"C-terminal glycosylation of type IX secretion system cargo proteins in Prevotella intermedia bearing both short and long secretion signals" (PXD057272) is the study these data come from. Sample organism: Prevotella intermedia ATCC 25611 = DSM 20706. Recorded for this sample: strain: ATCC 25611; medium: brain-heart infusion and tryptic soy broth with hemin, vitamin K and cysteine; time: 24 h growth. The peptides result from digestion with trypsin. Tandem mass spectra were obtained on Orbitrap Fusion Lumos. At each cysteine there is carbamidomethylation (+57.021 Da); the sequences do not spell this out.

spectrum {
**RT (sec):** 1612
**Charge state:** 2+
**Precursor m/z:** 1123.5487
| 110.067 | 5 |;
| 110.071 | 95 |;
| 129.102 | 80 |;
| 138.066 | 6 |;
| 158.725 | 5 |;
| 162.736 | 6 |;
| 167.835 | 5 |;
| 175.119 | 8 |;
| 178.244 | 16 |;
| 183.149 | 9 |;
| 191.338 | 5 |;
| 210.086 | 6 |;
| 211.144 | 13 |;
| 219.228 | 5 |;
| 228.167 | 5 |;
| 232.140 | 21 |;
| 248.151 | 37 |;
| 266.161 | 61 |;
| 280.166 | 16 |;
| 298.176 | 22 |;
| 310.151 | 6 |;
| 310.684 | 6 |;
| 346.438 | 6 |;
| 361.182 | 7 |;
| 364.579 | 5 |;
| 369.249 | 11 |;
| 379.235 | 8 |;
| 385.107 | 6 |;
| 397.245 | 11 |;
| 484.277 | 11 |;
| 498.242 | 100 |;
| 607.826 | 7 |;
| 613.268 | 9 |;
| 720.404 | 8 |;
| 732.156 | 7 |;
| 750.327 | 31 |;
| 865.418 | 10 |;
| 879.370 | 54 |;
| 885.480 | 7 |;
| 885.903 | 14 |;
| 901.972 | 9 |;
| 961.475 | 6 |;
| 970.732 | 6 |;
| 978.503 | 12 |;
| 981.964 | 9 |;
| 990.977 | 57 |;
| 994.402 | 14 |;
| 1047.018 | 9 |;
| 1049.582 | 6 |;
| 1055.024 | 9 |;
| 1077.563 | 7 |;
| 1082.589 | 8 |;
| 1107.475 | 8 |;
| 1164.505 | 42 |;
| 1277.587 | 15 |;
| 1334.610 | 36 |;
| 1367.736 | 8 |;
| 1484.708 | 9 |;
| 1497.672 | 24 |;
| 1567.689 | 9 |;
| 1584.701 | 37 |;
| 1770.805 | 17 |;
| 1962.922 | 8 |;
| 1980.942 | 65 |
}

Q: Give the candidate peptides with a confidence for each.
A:
- HKPLSVSYGLGIDEHDHEGR (confidence 99%)

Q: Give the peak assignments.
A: y4 at 498.24, immonium H at 110.07, y18 at 1980.94, b2 at 266.16, y18++ at 990.98, y7 at 879.37, y10 at 1164.51, b2-H2O at 248.15, y14 at 1584.70, y12 at 1334.61, y6 at 750.33, y13 at 1497.67, internal PLS at 298.18, y2 at 232.14, y16 at 1770.81, internal PLS-H2O at 280.17, y11 at 1277.59, y8 at 994.40, y16++ at 885.90, internal PL at 211.14, internal PLSV at 397.25, internal PLSVS at 484.28, internal PL-CO at 183.15, y18-H2O++ at 981.96, y19++ at 1055.02, y5 at 613.27, y14-NH3 at 1567.69, y18-H2O at 1962.92, y9 at 1107.48, b13 at 1367.74, y1 at 175.12, y3 at 361.18

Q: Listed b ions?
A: b2 and b13.